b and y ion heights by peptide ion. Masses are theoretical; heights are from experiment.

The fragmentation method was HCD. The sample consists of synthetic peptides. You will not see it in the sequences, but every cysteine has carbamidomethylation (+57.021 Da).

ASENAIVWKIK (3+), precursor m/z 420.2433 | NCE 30
147.113	20	y_1
159.076	25	b_2
260.197	21	y_2
287.689	2	y_4^2+
337.223	8	y_5^2+
388.292	32	y_3
393.765	3	y_6^2+
402.162	30	b_4
429.284	6	y_7^2+
473.199	26	b_5
486.305	15	y_8^2+
550.827	8	y_9^2+
574.371	74	y_4
586.283	3	b_6
594.343	20	y_10^2+
673.440	100	y_5
786.524	33	y_6
857.561	19	y_7
971.604	15	y_8

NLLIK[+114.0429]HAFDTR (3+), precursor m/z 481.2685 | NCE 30
175.119	5	y_1
228.134	25	b_2
276.167	97	y_2
341.218	12	b_3
373.683	11	y_6^2+
391.194	5	y_3
494.752	34	y_7^2+
538.262	12	y_4
551.294	41	y_8^2+
607.836	100	y_9^2+
609.299	26	y_5
664.378	11	y_10^2+
746.358	47	y_6
988.496	15	y_7

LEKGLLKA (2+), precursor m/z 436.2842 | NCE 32
218.150	61	y_2
243.134	38	b_2
315.221	25	y_6^2+
331.234	21	y_3
371.229	17	b_3
379.742	10	y_7^2+
391.760	6	b_7^2+
428.250	24	b_4
444.318	8	y_4
501.340	53	y_5
541.334	45	b_5
629.434	100	y_6
654.419	30	b_6
758.477	47	y_7

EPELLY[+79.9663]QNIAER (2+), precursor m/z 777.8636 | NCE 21
175.119	12	y_1
304.162	14	y_2
356.145	3	b_3
375.199	50	y_3
469.229	5	b_4
488.283	9	y_4
543.753	8	y_8^2+
582.313	7	b_5
600.295	28	y_9^2+
602.326	19	y_5
664.816	18	y_10^2+
713.342	7	y_11^2+
730.384	38	y_6
825.343	3	b_6
973.414	100	y_7
1086.498	45	y_8
1180.529	3	b_9
1199.582	8	y_9
1328.625	1	y_10

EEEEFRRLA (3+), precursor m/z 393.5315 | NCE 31
203.139	2	y_2
258.174	3	y_4^2+
259.092	3	b_2
331.708	54	y_5^2+
359.240	7	y_3
396.230	45	y_6^2+
460.751	100	y_7^2+
525.272	29	y_8^2+

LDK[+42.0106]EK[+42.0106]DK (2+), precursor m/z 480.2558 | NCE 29
147.113	9	y_1
229.118	18	b_2
262.140	10	y_2
366.200	19	y_5^2+
399.224	14	b_3
423.714	9	y_6^2+
432.245	24	y_3
528.266	3	b_4
561.288	33	y_4
731.393	60	y_5
846.420	100	y_6

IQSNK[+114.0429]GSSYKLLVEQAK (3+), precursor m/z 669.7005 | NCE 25
147.113	3	y_1
218.150	2	y_2
242.150	16	b_2
329.182	2	b_3
346.208	2	y_3
464.795	2	y_8^2+
475.251	2	y_4
574.320	4	y_5
604.307	2	b_10^2+
661.869	6	y_12^2+
687.404	6	y_6
717.391	2	b_12^2+
782.938	3	y_13^2+
800.488	6	y_7
829.416	1	b_7
831.446	1	b_14^2+
839.960	8	y_14^2+
883.476	100	y_15^2+
916.448	3	b_8
947.505	15	y_16^2+
1079.512	2	b_9
1322.731	2	y_12

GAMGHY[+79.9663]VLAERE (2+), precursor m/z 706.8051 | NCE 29
304.162	10	y_2
454.187	26	b_5
504.241	32	y_4
548.745	53	y_8^2+
577.255	88	y_9^2+
617.325	17	y_5
633.279	26	b_11^2+
642.776	100	y_10^2+
697.216	14	b_6
716.394	35	y_6
796.285	10	b_7
909.369	13	b_8
959.423	45	y_7
1096.482	11	y_8
1153.504	28	y_9

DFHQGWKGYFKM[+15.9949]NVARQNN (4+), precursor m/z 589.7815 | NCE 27
133.061	60	y_1
263.103	10	b_2
400.162	20	b_3
531.263	20	y_4
602.300	100	y_5
610.302	10	y_15^3+
652.988	30	y_16^3+
697.836	40	b_11^2+
698.674	100	y_17^3+
701.369	20	y_6
729.351	80	y_12^2+
771.321	30	b_6
815.412	20	y_7

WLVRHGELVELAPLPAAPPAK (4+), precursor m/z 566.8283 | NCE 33
147.113	4	y_1
300.171	2	b_2
315.203	4	y_3
326.195	40	y_7^2+
412.255	44	y_4
439.735	6	b_7^2+
483.293	12	y_5
496.277	21	b_8^2+
545.811	18	b_9^2+
554.330	10	y_6
555.340	4	b_4
610.333	100	b_10^2+
651.382	61	y_7
666.875	50	b_11^2+
692.399	2	b_5
702.393	30	b_12^2+
750.920	3	b_13^2+
764.466	2	y_8
807.462	1	b_14^2+
861.519	4	y_9
878.463	4	b_7
991.547	3	b_8
1090.616	3	b_9
1219.658	4	b_10
1403.779	2	b_12

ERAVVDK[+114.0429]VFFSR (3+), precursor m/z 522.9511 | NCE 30
175.119	4	y_1
262.151	8	y_2
278.648	2	y_4^2+
286.151	1	b_2
357.188	1	b_3
409.219	26	y_3
449.251	6	y_6^2+
456.257	13	b_4
456.749	9	b_7^2+
506.283	4	b_8^2+
555.325	21	b_5
556.288	100	y_4
655.356	38	y_5
670.352	25	b_6
897.494	1	y_6
912.490	7	b_7
1011.558	2	b_8
1012.521	3	y_7

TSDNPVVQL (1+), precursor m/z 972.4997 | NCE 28
189.087	4	b_2
260.160	11	y_2
359.229	14	y_3
418.157	47	b_4
515.210	51	b_5
555.350	82	y_5
614.278	100	b_6
669.393	4	y_6
713.346	97	b_7
841.405	31	b_8

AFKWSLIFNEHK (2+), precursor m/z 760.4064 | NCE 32
147.113	10	y_1
219.113	10	b_2
284.172	37	y_2
347.208	13	b_3
413.214	10	y_3
527.257	25	y_4
533.287	47	b_4
587.306	8	y_9^2+
620.319	8	b_5
651.354	34	y_10^2+
674.326	50	y_5
724.888	3	y_11^2+
733.403	8	b_6
787.410	38	y_6
846.487	6	b_7
900.494	28	y_7
987.526	99	y_8
993.556	3	b_8
1173.605	100	y_9
1301.700	11	y_10